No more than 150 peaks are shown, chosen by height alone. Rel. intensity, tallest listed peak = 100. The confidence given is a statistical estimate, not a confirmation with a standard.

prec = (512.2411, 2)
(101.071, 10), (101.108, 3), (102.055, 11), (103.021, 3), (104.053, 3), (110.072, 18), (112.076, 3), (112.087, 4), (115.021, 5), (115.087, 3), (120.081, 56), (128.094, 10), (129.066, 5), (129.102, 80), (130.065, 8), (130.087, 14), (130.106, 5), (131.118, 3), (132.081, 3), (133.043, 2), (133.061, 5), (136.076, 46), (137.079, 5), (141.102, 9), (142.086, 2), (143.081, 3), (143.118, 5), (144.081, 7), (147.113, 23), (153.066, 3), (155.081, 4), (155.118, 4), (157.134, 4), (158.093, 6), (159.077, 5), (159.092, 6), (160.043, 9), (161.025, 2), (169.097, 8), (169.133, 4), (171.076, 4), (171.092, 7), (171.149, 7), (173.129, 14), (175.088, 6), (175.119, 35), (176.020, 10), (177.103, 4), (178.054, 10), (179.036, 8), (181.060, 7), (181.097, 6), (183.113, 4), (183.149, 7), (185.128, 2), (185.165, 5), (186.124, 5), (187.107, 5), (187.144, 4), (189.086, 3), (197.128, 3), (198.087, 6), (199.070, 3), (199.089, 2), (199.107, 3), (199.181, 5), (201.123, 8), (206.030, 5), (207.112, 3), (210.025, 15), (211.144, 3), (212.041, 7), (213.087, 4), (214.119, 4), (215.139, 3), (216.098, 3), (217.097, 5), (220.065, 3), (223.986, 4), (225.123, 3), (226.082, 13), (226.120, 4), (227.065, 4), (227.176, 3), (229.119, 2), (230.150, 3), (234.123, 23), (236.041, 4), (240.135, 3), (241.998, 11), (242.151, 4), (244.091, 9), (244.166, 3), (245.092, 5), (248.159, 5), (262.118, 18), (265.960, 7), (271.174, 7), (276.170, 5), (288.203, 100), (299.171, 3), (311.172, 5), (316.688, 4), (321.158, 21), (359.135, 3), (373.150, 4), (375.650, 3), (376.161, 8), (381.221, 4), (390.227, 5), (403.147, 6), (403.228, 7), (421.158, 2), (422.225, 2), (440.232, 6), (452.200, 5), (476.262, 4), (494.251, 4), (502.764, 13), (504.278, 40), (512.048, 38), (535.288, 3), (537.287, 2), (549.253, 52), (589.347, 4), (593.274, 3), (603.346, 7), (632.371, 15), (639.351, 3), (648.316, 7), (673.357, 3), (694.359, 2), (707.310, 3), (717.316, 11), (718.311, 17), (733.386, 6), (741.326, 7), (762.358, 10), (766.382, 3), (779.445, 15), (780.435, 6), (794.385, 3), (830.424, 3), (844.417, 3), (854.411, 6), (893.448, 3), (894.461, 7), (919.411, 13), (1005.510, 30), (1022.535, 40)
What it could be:
  NFNVPMC[+71.0371]K 90%
PTMs: propionamide on C7
Mass error: -0.1 ppm
Explained intensity: 25%
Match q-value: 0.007
Precursor neutral mass: 1022.468 Da
Identified fragments:
101.108  immonium K
104.053  immonium M
120.081  immonium F
129.102  y(1)-H2O
130.087  y(1)-NH3
130.106  y(1)-H2O isotope
147.113  y(1)
234.123  a(2)
262.118  b(2)
311.172  internal-NVP
321.158  y(2)
359.135  b(3)-NH3
376.161  b(3)
403.147  internal-PMC[+71.0371]
452.200  y(3)
549.253  y(4)
648.316  y(5)
762.358  y(6)

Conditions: Organism(s): Mus musculus. The enzyme used for digestion was trypsin. Fragment m/z values are singly charged equivalents where a charge could be assigned, and as recorded otherwise.